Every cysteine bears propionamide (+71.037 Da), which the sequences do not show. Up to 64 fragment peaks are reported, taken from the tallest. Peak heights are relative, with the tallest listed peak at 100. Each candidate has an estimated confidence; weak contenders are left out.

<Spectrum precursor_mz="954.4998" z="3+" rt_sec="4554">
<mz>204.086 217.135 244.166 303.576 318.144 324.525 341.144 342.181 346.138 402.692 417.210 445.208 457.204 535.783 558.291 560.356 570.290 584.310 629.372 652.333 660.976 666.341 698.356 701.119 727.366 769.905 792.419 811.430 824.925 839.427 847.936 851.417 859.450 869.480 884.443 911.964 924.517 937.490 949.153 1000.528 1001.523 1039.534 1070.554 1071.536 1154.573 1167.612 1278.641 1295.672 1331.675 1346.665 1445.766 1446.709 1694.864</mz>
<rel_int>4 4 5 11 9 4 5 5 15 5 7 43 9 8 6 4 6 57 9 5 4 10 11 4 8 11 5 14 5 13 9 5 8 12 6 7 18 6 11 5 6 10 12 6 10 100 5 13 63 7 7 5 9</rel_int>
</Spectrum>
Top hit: PPFDIQIIDDKGNIQPPNTEGNIGIR (confidence 0.99)
Formula: C126H201N35O41 | Calculated mass: 2860.4719 Da | Error: +2.0 ppm | Explained intensity: 53% | Bond coverage: 14 of 25 | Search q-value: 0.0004 | From protein: Acyl-coenzyme A synthetase ACSM1, mitochondrial (ACSM1, Q9BEA2) | Residues: 394-419 | Termini: one end was not made by the enzyme | Order taken from the database: P1-F3, K11-N13, P17-N18, T19-E20, G21-R26
Assigned peaks: 342.181: b3; 457.204: b4; 535.783: y10++; 570.290: b5; 584.310: y11++; 629.372: y6; 698.356: b6; 727.366: b13++; 811.430: b7; 839.427: b15-NH3++; 847.936: b15++; 859.450: y8; 911.964: y17++; 924.517: b8; 1039.534: b9; 1070.554: y10; 1154.573: b10; 1167.612: y11; 1278.641: y12-NH3; 1295.672: y12; 1694.864: b15

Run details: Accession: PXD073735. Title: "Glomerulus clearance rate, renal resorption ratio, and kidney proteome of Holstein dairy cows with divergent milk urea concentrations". In terms of species, the sample is from Bos taurus. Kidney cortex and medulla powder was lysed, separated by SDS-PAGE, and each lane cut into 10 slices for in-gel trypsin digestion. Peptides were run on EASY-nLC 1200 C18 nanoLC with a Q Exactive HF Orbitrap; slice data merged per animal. Recorded for this sample: strain: German Holstein; material: kidney cortex and medulla; medium: total mixed ration, 15% crude protein. Protein digestion was performed with trypsin. For these measurements the instrument was Q Exactive HF.